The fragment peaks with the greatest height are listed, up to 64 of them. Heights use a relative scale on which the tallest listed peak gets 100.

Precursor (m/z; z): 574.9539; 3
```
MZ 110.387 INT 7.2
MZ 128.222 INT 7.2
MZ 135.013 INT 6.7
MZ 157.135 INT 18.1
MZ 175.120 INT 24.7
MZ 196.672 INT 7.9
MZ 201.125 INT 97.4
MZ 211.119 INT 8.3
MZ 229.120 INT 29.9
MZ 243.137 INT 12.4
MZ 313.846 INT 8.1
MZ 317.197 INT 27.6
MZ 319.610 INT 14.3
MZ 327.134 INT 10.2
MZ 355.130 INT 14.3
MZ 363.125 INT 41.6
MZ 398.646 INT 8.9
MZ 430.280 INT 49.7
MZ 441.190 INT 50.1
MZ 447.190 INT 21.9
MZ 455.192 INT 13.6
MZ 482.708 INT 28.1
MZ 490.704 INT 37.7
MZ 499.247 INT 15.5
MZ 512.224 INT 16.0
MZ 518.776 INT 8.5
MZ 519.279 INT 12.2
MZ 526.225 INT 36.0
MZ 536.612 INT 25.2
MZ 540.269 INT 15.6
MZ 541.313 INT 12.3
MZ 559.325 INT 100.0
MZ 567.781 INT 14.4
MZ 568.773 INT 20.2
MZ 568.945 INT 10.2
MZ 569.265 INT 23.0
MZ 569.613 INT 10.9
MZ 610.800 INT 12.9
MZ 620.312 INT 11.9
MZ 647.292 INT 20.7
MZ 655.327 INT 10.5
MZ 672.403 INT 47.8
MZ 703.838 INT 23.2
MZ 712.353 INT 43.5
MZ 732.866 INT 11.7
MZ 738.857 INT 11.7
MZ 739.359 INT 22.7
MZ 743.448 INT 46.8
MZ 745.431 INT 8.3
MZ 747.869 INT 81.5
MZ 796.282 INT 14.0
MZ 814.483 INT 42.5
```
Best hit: DLANASDAIAAIELAAR, carrying a calcium ion in place of two protons (+37.947 Da) at an undetermined site
Match confidence: 0.90
From protein: Rubrerythrin (C3Y92_00590, A0A4P6HGD8); Protein positions: 98-114
Labelled peaks: y1 = 175.120 | a2 = 201.125 | b2 = 229.120 | internal-IE = 243.137 | y3 = 317.197 | y4 = 430.280 | y16(3+) = 536.612 | y5-H2O = 541.313 | y5 = 559.325 | y11-NH3(2+) = 567.781 | precursor-H2O(3+) = 568.945 | y12-H2O(2+) = 610.800 | y13(2+) = 655.327 | y6 = 672.403 | y14-NH3(2+) = 703.838 | y14(2+) = 712.353 | y15-H2O(2+) = 738.857 | y15-NH3(2+) = 739.359 | y7 = 743.448 | y15(2+) = 747.869 | b8 = 796.282 | y8 = 814.483

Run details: Proteins were subjected to digestion with trypsin. The spectra come from Orbitrap Exploris 480, and fragmentation was by HCD.